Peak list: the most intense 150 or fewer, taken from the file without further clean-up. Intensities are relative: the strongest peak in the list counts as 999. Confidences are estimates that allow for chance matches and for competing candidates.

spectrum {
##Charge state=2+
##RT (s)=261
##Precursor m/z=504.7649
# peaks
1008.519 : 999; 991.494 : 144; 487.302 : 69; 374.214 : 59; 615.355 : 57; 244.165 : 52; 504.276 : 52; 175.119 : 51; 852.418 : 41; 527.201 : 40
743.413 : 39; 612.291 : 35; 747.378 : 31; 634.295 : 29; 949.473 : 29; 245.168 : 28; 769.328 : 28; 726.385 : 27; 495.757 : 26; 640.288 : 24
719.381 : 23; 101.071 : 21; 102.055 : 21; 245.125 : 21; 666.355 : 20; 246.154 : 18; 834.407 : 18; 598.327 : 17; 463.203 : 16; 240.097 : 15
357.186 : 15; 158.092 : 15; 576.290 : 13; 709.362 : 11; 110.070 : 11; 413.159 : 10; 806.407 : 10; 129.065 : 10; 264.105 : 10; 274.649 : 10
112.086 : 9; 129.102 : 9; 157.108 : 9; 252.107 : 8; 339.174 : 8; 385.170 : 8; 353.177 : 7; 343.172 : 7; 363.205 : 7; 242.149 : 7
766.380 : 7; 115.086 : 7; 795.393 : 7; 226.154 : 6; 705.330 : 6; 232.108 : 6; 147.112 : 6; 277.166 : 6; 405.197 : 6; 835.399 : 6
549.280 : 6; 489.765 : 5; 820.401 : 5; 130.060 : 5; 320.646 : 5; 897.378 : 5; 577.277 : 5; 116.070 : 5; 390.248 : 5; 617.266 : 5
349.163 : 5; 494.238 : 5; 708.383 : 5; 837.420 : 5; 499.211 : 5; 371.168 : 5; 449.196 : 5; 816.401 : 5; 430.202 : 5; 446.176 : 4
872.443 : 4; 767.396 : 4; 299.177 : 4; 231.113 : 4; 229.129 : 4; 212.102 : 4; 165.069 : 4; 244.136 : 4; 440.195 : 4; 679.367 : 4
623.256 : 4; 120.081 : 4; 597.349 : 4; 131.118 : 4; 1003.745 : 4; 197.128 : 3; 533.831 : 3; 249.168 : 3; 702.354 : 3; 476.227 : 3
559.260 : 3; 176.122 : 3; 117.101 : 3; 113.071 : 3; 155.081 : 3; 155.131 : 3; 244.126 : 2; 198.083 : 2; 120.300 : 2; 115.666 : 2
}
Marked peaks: 102.055 (imm E), 112.086 (imm R-NH3), 120.081 (imm F), 157.108 (y1-H2O+), 158.092 (y1-NH3+), 175.119 (y1+), 176.122 (y1+ isotope), 244.136 (y2-H2O+), 245.125 (y2-NH3+), 343.172 (b3+), 430.202 (b4+), 495.757 (precursor-H2O++), 549.280 (a5+), 559.260 (b5-H2O+), 577.277 (b5+), 617.266 (b6-NH3+), 634.295 (b6+), 666.355 (y6+), 719.381 (a7+), 747.378 (b7+), 795.393 (y7+), 816.401 (b8-H2O+), 834.407 (b8+), 835.399 (y8-NH3+), 852.418 (y8+), 1008.519 (precursor+)
Top candidate: RGESFGISR
Confidence: 90%
Chemical formula: C42H69N15O14; Calculated mass: 1007.5148 Da; Precursor error: +0.4 ppm; Explained intensity: 55%; Backbone bonds with an ion: 8 of 8; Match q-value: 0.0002; Order taken from the database: none

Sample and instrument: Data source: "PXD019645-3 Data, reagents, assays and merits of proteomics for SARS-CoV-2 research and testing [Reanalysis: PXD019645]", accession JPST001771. Recorded for this sample: material: cells. enzyme=trypsin. The peptides were measured on Orbitrap Fusion Lumos.